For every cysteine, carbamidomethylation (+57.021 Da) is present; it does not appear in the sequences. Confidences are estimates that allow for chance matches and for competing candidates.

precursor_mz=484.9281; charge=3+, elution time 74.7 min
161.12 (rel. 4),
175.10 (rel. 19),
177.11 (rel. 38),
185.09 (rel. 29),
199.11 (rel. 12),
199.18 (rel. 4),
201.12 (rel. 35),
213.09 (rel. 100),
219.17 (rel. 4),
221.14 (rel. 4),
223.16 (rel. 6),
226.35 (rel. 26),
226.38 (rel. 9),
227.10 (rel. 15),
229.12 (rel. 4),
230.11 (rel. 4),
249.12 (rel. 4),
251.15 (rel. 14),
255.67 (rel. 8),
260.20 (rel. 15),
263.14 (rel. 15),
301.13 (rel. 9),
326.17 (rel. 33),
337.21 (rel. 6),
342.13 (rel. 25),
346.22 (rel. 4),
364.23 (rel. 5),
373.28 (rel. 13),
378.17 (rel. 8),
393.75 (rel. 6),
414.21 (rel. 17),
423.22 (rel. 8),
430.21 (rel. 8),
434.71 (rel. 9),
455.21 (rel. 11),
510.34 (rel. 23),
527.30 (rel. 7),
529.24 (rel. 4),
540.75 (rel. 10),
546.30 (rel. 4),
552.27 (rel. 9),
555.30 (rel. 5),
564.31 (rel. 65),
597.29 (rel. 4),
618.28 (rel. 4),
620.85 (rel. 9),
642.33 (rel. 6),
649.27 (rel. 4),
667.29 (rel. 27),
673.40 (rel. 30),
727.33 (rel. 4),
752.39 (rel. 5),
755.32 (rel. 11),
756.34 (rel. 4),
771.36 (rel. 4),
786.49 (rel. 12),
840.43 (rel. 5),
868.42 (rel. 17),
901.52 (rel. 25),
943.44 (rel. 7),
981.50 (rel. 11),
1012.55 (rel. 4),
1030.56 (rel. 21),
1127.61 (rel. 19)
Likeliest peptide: PDLPEDLYHLIK (confidence 99%)
Molecular formula: C68H105N15O20 | Calculated monoisotopic mass: 1451.7660 Da | Precursor error: -2.4 ppm | Cleavages seen: 9 of 11 | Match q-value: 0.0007 | From protein: Small ribosomal subunit protein uS15 (RPS13, P62277) | Taxon: Homo sapiens | Specificity: one end was not made by the enzyme | Order not shown by the fragments: P1-D2, I11-K12
Peak identities: y2 260.20; y3 373.28; y4 510.34; y4^2+ 255.67; y5 673.40; y5^2+ 337.21; y6 786.49; y6^2+ 393.75; y7 901.52; y8 1030.56; y9 1127.61; y9^2+ 564.31; y10^2+ 620.85; b2 213.09; b3 326.17; b4 423.22; b5 552.27; b6 667.29; b8 943.44; b9^2+ 540.75; b10^2+ 597.29; y8-18 1012.55; y9-18^2+ 555.30; a2 185.09; int. PE-28 199.11; int. DL-28 201.12; int. HL-28 223.16; int. PE 227.10; int. DL 229.12; int. HL 251.15; int. YH 301.13; int. PED 342.13; int. HLI 364.23; int. LYH 414.21; int. DLPE 455.21; int. DLYH 529.24; int. PEDLY 618.28

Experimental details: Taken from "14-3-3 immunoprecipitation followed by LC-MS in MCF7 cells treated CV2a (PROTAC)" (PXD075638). Species of origin: Homo sapiens. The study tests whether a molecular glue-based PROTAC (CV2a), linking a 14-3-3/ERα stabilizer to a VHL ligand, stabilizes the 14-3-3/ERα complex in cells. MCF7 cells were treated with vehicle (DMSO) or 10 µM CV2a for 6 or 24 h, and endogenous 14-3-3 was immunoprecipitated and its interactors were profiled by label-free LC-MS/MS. Experimental condition: strain: MCF7; material: cells; extract: pan-14-3-3 immunoprecipitation. The digestion used trypsin. Note that the data were acquired on Orbitrap Exploris 480 with HCD fragmentation.